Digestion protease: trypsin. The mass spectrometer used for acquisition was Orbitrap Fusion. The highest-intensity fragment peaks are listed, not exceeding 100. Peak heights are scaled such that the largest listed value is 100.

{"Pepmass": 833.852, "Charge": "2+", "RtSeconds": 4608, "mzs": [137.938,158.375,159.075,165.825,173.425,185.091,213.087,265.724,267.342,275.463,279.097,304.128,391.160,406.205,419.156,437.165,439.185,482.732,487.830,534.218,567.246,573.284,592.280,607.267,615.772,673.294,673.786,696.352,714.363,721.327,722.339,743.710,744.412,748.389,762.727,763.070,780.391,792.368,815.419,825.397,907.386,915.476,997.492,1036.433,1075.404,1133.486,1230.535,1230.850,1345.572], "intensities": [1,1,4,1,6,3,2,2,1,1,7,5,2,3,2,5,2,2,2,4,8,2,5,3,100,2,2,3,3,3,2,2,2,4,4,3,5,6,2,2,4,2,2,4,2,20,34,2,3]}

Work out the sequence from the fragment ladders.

The precursor at m/z 833.852 with charge 2+ has a neutral mass of 1665.689 Da.

For the y series, read from the C-terminus and start from water plus a proton (19.018):
y ion 406.205: +387.187 = an unassigned stretch
y ion 592.280: +186.075 = W
y ion 721.327: +129.047 = E
y ion 792.368: +71.041 = A
y ion 907.386: +115.018 = D
y ion 1036.433: +129.047 = E
y ion 1133.486: +97.053 = P
y ion 1230.535: +97.049 = P
y ion 1345.572: +115.037 = D
Final y -> MH+: 321.12 = an unassigned stretch

With a proton (1.007) as the starting point, the b ladder from the N-terminus reads:
b2 159.075: +158.068 = a mass that would fit A + S, or G + T
b4 437.165: +278.090 = a mass that would fit D + Y, or F + M, or M + M(+15.99)
b5 534.218: +97.053 = P
b ion 1075.404: +541.186 = an unassigned stretch

From b 159.075, y 1345.572 and the neutral mass: 163.06 = Y

These singly charged ions give only part of the sequence: <gap 158.068>YDPPEDAEW<gap 387.187>.

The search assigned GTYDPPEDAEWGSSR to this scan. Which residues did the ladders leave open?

158.068: GT, 158.069 by calculation
387.187: GSSR, 387.187 by calculation
The peptide's calculated mass is 1665.691 Da.

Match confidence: very strong
Peak identities:
159.075,b2
185.091,DP-CO internal
213.087,DP internal
279.097,YD internal
304.128,b3-H2O
406.205,y4
419.156,b4-H2O
437.165,b4
439.185,DPPE internal
534.218,b5
567.246,y10++
592.280,y5
607.267,y11-NH3++
615.772,y11++
673.294,y12++
721.327,y6
792.368,y7
907.386,y8
1036.433,y9
1075.404,b10
1133.486,y10
1230.535,y11
1345.572,y12